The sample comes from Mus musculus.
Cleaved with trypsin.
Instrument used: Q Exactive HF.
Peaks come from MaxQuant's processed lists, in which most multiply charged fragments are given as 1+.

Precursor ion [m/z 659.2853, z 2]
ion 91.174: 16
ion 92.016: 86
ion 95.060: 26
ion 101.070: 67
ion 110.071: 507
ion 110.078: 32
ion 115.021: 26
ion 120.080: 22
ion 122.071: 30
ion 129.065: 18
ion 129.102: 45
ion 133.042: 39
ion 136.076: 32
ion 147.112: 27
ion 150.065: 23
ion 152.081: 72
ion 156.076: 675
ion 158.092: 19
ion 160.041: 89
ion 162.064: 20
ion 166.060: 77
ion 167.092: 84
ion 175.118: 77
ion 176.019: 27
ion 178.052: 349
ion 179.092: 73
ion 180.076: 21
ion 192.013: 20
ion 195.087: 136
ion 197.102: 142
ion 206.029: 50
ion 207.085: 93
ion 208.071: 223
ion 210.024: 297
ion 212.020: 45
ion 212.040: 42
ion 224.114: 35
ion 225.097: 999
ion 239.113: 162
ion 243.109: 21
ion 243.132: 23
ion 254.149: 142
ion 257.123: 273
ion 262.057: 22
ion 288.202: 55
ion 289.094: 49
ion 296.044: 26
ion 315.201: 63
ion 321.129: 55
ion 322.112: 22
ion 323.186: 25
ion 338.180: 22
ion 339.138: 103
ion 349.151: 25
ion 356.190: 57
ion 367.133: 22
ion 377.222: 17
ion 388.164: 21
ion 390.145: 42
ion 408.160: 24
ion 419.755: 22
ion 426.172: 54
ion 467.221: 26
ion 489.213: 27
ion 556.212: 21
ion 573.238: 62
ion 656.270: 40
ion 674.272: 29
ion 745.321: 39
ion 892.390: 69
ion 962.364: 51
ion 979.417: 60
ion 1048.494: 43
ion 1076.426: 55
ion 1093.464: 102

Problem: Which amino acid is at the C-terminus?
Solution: H, that is, histidine.

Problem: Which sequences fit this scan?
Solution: SHNSFTC(cam)QVTH, 99%

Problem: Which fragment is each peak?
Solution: y1 at 156.076; y2 at 257.123; y3 at 356.190; y6 at 745.321; y7 at 892.390; y8 at 979.417; y9 at 1093.464; b2 at 225.097; b3 at 339.138; b4 at 426.172; b5 at 573.238; b8 at 962.364; y2-H2O at 239.113; y3-H2O at 338.180; y4-NH3 at 467.221; y9-NH3 at 1076.426; b2-H2O at 207.085; b3-H2O at 321.129; b3-NH3 at 322.112; b4-H2O at 408.160; b5-NH3 at 556.212; b6-H2O at 656.270; a2 at 197.102; int. C(cam)Q at 289.094; int. C(cam)QV at 388.164; imm. Q at 101.070; imm. H at 110.071; imm. F at 120.080; imm. C(cam) at 133.042

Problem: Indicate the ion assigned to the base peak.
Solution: Peak m/z 225.097 -> b2: the first 2 residues (SH), charge 1+.

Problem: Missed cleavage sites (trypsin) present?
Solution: Missed sites: 0.